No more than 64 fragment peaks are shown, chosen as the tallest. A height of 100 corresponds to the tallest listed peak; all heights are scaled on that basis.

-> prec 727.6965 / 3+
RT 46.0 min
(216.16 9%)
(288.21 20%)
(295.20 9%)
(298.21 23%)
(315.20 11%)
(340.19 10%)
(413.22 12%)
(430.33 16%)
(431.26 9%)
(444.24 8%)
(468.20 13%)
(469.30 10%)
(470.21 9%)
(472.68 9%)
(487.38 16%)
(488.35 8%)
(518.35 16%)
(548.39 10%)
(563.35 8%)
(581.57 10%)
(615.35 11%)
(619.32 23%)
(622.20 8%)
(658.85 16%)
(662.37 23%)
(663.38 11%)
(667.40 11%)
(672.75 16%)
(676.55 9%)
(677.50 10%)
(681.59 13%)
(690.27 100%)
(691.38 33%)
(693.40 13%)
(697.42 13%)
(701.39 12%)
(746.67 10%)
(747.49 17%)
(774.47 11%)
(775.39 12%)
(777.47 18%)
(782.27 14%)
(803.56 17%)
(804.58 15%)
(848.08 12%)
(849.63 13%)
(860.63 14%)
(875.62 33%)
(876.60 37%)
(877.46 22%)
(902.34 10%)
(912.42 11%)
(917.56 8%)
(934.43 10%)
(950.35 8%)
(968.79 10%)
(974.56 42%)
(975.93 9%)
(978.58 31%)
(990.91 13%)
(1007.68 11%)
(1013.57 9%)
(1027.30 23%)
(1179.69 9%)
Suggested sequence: KWDPYK[+57.0215]QGFGNIATNAEGK [very low]; else KWD[+57.0215]PYKQGFGNIATNAEGK [very low]; else [+57.0215]-KWDPYKQGFGNIATNAEGK [very low]
Measured neutral mass: 2180.068 Da
Identified fragments, assuming the first: 298.21 b2-NH3, 315.20 b2, 413.22 b3-NH3, 430.33 b3, 518.35 y5, 619.32 y6, 746.67 y14++ or b12++, 782.27 b13++, 803.56 y8, 875.62 b6, 876.60 y16++, 917.56 y9, 974.56 y10, 1027.30 y18++

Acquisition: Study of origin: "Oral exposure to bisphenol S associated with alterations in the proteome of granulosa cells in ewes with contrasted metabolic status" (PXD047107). Sample: Ovis aries. The peptides come from proteins digested with trypsin. Which instrument? LTQ Orbitrap Velos. Fragment m/z values are accurate only to about 0.5.